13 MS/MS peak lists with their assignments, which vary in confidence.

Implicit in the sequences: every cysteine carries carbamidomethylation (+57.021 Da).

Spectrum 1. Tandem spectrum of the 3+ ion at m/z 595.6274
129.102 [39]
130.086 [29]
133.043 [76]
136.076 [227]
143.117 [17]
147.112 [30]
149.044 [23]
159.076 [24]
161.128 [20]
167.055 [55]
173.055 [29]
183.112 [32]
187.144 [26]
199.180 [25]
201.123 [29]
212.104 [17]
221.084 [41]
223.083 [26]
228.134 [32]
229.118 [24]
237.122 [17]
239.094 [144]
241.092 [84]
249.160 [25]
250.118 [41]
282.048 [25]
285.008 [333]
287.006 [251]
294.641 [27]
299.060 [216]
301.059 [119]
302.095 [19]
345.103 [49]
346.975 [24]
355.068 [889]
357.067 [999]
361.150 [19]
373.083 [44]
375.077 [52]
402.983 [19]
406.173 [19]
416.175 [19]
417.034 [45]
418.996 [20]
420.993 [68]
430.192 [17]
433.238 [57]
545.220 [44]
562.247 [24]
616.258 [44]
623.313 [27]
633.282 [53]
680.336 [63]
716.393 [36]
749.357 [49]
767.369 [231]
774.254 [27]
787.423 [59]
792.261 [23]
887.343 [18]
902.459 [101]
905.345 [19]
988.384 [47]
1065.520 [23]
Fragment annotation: 129.102 [y1-H2O] | 130.086 [y1-NH3] | 136.076 [imm Y] | 147.112 [y1] | 187.144 [y3²⁺] | 201.123 [a2] | 229.118 [b2] | 716.393 [y6] | 787.423 [y7] | 902.459 [y8] | 1065.520 [y9]
ID: EVINYTYDADNNIIK [probable, 90%]
Mods: none; From protein: YD repeat-containing protein (SAMN05444388_101773, A0A1M6Q5X7); Residues: 89-103

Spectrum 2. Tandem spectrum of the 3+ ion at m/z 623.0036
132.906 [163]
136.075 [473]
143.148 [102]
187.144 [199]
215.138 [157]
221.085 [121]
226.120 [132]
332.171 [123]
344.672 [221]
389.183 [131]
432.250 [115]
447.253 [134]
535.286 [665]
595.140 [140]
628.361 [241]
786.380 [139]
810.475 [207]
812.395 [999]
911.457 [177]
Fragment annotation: 136.075 [imm Y] | 187.144 [internal-IT-CO] | 215.138 [internal-IT] | 226.120 [internal-PQ] | 389.183 [internal-YPQ] | 535.286 [y4] | 628.361 [b6] | 810.475 [b8-H2O] | 812.395 [y7] | 911.457 [y8]
ID: KGIITDISQVGGYPQYK [probable, 90%]
Mods: none; From protein: Candidate pectin or pectate lyase Polysaccharide lyase family 1 (Fjoh_4093, A5FCG8); Residues: 479-495

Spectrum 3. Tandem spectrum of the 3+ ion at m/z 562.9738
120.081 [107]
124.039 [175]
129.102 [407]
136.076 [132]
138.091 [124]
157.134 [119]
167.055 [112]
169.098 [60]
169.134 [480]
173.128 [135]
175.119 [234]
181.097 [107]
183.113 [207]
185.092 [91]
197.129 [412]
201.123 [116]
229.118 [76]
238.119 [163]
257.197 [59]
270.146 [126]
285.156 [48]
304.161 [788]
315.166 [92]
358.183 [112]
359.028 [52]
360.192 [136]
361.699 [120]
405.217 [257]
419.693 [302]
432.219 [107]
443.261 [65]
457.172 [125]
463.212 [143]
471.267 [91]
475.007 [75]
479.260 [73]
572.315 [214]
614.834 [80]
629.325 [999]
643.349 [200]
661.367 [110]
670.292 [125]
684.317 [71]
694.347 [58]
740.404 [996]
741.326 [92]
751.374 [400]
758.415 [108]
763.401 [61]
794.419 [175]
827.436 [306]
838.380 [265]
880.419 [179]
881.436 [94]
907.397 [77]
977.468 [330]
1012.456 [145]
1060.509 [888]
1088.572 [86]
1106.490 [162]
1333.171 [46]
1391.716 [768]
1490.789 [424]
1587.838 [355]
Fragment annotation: 136.076 [imm Y] | 169.134 [a2] | 175.119 [y1] | 197.129 [b2] | 201.123 [internal-LD-CO] | 229.118 [internal-LD] | 257.197 [internal-KK] | 304.161 [y2] | 315.166 [y5²⁺] | 360.192 [internal-PVY] | 443.261 [y7²⁺] | 614.834 [y10²⁺] | 629.325 [y5] | 794.419 [y13²⁺] | 1391.716 [y11] | 1490.789 [y12] | 1587.838 [y13]
ID: VPVYLDDKKPIDER [confident, 99%]
Mods: none

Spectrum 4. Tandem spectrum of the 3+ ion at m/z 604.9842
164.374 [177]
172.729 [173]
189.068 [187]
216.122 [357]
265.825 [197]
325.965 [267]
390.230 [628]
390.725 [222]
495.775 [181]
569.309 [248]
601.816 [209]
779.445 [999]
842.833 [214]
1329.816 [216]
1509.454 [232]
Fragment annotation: 390.230 [y7²⁺] | 569.309 [y5] | 779.445 [y7]
ID: AM(+15.99)LGM(+15.99)ANLSLPIFAGFK [possible, 60%]

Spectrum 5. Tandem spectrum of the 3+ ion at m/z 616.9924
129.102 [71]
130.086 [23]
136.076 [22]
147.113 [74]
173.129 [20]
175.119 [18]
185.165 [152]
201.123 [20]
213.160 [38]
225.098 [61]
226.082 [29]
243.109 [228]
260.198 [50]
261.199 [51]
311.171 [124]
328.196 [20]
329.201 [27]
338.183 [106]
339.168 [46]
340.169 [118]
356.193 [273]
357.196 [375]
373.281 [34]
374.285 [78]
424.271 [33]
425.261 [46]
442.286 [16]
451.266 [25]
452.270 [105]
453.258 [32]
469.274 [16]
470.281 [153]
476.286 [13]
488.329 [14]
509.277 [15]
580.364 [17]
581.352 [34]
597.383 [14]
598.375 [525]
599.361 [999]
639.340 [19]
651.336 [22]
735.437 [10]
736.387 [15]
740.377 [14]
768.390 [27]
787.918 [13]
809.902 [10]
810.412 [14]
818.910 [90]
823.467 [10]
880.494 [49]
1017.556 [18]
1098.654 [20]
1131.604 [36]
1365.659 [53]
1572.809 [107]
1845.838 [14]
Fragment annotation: 136.076 [imm Y] | 175.119 [y1] | 185.165 [a2] | 213.160 [b2] | 311.171 [y5-H2O²⁺] | 476.286 [y4] | 509.277 [y9²⁺] | 639.340 [y5] | 736.387 [y15-CH4SO²⁺] | 768.390 [y15²⁺] | 809.902 [y16-H2O²⁺] | 818.910 [y16²⁺] | 823.467 [y7] | 880.494 [y8] | 1017.556 [y9] | 1131.604 [y11] | 1365.659 [y13] | 1572.809 [y16-CH4SO]
ID: VITGLSM(+15.99)GGHGALYLSTR [probable, 90%]
Mods: oxidation on M7; From protein: S-formylglutathione hydrolase FrmB (SAMN05444388_10587, A0A1M5NPV1); Residues: 140-157

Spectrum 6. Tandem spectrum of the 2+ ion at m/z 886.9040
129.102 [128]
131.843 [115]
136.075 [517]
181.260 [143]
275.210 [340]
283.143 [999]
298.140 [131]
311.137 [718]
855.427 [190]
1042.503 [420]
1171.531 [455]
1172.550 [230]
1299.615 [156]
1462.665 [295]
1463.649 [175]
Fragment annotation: 129.102 [y1-H2O] | 136.075 [imm Y] | 275.210 [y2] | 283.143 [a2] | 311.137 [b2] | 1042.503 [y9] | 1171.531 [y10] | 1299.615 [y11] | 1462.665 [y12]
ID: YFYQETSDYETAKK [probable, 90%]
Mods: none; From protein: N-acetylmuramoyl-L-alanine amidase (SAMN05444388_10255, A0A1M6XRN2); Residues: 329-342

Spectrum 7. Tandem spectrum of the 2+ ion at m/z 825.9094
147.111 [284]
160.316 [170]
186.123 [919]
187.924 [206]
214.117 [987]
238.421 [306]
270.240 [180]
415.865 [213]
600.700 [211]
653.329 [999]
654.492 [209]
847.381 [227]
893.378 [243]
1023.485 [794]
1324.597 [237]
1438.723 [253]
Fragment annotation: 147.111 [y1] | 186.123 [a2] | 214.117 [b2] | 653.329 [y5] | 1023.485 [y9] | 1324.597 [y12]
ID: NVLSDVGANQPFFDK [probable, 90%]
Mods: none; From protein: Pectate lyase (BKM63_19820, A0A1J7BNB4); Residues: 629-643

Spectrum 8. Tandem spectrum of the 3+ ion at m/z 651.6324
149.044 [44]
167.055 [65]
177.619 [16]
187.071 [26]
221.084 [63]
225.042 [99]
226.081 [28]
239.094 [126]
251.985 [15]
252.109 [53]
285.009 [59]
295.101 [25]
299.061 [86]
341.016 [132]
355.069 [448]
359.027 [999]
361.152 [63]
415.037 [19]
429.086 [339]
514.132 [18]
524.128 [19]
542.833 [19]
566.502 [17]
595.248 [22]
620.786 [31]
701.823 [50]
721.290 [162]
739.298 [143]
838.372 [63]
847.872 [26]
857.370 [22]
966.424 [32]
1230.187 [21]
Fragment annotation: 361.152 [b6-H2O²⁺] | 721.290 [b6-H2O] | 739.298 [b6] | 966.424 [b8]
ID: GHEMHFLNIKECYM(+15.99)K [possible, 60%]

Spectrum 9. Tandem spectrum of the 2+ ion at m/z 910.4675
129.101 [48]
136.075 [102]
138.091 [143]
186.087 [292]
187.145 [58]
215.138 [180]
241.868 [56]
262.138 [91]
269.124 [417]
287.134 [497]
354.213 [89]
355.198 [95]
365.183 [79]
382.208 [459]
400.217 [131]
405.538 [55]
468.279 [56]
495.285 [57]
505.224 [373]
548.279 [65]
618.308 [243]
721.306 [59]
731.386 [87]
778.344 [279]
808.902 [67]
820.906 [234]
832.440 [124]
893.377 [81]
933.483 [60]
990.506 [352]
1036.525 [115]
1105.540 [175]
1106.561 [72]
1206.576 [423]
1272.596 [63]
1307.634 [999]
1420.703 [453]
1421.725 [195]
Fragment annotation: 129.101 [y1-H2O] | 186.087 [b2] | 187.145 [internal-TI-CO] | 215.138 [internal-TI] | 262.138 [y2] | 269.124 [b3-H2O] | 287.134 [b3] | 382.208 [b4-H2O] | 400.217 [b4] | 495.285 [b5-H2O] | 505.224 [y5] | 618.308 [y6] | 731.386 [y7] | 832.440 [y8] | 933.483 [y9] | 990.506 [y10] | 1105.540 [y11] | 1206.576 [y12] | 1307.634 [y13] | 1420.703 [y14]
ID: GQTIITTDGTTLLGADDK [confident, 99%]
Mods: none; From protein: Peptidase T (pepT, A0A1M5PV13); Residues: 126-143

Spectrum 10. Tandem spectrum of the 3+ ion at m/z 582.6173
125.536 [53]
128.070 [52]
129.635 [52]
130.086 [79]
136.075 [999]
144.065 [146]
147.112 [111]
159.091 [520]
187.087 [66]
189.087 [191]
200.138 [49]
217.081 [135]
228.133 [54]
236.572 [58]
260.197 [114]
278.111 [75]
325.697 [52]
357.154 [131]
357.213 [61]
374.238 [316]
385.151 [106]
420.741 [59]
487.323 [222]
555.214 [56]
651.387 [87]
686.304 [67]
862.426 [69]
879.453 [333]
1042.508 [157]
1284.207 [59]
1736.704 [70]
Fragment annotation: 130.086 [y1-NH3] | 136.075 [imm Y] | 147.112 [y1] | 159.091 [imm W] | 189.087 [a2] | 200.138 [internal-IN-CO] | 217.081 [b2] | 228.133 [internal-IN] | 260.197 [y2] | 278.111 [internal-NY] | 325.697 [y5²⁺] | 357.213 [y3-NH3] | 374.238 [y3] | 385.151 [b3-H2O] | 487.323 [y4] | 686.304 [b6-H2O] | 862.426 [y7-NH3] | 879.453 [y7] | 1042.508 [y8]
ID: DTWSTLYDNYINLK [confident, 99%]
Mods: none; From protein: Lipoprotein (Fjoh_3635, A5FDR6); Residues: 98-111

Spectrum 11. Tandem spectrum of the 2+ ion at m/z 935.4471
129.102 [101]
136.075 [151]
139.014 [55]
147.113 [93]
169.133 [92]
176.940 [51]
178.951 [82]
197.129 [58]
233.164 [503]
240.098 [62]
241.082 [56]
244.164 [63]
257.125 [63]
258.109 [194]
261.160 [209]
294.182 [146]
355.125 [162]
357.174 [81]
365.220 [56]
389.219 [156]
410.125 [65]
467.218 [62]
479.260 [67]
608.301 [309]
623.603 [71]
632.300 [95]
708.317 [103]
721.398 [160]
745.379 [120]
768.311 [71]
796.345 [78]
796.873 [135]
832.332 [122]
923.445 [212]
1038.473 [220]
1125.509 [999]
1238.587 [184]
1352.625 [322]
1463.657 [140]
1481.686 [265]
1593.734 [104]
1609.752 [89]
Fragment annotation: 129.102 [y1-H2O] | 147.113 [y1] | 233.164 [a2] | 240.098 [internal-QE-H2O] | 258.109 [internal-QE] | 261.160 [b2] | 294.182 [y2] | 357.174 [internal-ENL] | 365.220 [y3] | 389.219 [b3] | 479.260 [y4] | 608.301 [y5] | 632.300 [b5] | 721.398 [y6] | 745.379 [b6] | 923.445 [y8] | 1038.473 [y9] | 1125.509 [y10] | 1238.587 [y11] | 1352.625 [y12] | 1463.657 [y13-H2O] | 1481.686 [y13] | 1609.752 [y14]
ID: FIQENLSDSDIENAFK [confident, 99%]
Mods: none; From protein: Calcineurin-like phosphoesterase (SAMN05444388_102505, A0A1M5JGP1); Residues: 712-727

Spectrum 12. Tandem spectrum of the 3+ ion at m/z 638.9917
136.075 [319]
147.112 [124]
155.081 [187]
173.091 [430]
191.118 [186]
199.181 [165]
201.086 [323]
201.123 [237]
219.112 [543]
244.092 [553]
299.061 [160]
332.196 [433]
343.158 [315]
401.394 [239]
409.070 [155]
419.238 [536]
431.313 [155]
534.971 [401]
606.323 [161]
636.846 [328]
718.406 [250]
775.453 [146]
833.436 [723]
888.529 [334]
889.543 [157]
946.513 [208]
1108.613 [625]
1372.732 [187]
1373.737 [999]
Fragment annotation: 136.075 [imm Y] | 173.091 [a2] | 201.086 [b2] | 343.158 [internal-NEV] | 419.238 [y3] | 775.453 [y6] | 888.529 [y7] | 1108.613 [y9] | 1372.732 [y11]
ID: AENEVTYGYLDKIPFR [probable, 90%]
Mods: none; From protein: prolyl oligopeptidase (SAMN05444388_101632, A0A1M5GZK3); Residues: 60-75

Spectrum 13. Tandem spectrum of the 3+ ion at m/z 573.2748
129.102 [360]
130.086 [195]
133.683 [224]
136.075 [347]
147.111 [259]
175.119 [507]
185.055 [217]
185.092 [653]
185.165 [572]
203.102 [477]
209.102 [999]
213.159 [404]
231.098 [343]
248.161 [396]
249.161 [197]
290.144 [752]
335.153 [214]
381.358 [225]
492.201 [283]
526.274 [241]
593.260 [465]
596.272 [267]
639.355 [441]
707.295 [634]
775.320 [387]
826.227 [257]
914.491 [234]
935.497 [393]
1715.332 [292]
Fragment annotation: 175.119 [y1] | 185.165 [a2] | 213.159 [b2] | 290.144 [y2] | 492.201 [y4] | 593.260 [y5] | 707.295 [y6]
ID: IVTANGGVNNANTSDDR [probable, 90%]
Mods: none

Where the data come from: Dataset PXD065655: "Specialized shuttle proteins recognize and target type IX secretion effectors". Derived from Flavobacterium johnsoniae. Cells cross-linked with DSSO, lysed in DDM, anti-GFP agarose pull-down, short SDS-PAGE stacking, in-gel trypsin digest; nanoLC C18 50 cm, Q Exactive Plus, data-dependent top-10 HCD, label-free quantification. The digest was prepared with trypsin. MS instrument: Q Exactive Plus. Fragment peaks have been charge-reduced to 1+ wherever their charge could be determined.